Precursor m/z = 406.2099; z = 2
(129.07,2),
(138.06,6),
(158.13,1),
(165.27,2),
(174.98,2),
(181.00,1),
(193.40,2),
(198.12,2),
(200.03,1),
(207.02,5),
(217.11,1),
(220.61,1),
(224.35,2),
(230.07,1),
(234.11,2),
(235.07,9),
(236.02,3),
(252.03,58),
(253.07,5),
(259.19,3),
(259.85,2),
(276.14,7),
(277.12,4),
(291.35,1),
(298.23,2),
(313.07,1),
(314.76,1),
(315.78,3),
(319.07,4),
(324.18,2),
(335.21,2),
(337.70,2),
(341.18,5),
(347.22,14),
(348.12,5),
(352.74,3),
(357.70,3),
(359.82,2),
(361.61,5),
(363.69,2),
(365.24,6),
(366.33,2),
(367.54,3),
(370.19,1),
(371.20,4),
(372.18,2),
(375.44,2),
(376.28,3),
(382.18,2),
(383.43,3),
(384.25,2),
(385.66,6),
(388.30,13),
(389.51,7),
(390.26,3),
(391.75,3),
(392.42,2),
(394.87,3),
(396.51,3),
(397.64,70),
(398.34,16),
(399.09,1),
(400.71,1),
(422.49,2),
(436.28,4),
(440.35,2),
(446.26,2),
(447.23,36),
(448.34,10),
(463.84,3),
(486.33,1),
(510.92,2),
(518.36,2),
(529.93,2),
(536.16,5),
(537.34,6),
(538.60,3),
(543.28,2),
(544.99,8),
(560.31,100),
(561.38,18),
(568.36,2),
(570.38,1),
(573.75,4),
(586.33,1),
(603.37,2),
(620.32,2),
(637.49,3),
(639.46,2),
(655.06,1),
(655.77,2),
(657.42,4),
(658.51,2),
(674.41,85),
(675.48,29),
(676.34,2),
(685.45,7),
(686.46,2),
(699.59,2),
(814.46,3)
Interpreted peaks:
560.31	y5+
674.41	y6+
397.64	precursor-H2O++
252.03	b2+
447.23	y4+
675.48	y6+ 13C
561.38	y5+ 13C
347.22	b3-H2O+
448.34	y4+ 13C
235.07	b2-NH3+
276.14	y2+
365.24	b3+
536.16	b5+
657.42	y6-NH3+
259.19	y2-NH3+
658.51	y6-NH3+ 13C
366.33	b3+ 13C
Ranking:
#1 HNLGNTR (99%)
Modifications: none | Formula: C32H54N14O11 | Error: -5.4 ppm | Species: Homo sapiens | Precursor neutral mass: 810.405 Da | Order not fixed by the main ion series: G4-N5, T6-R7

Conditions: The material is from Homo sapiens. The protease used was trypsin. The fragmentation method was CID, and the measurements were made on LTQ Orbitrap Velos. The fragment scans are low resolution (about ±0.5 m/z).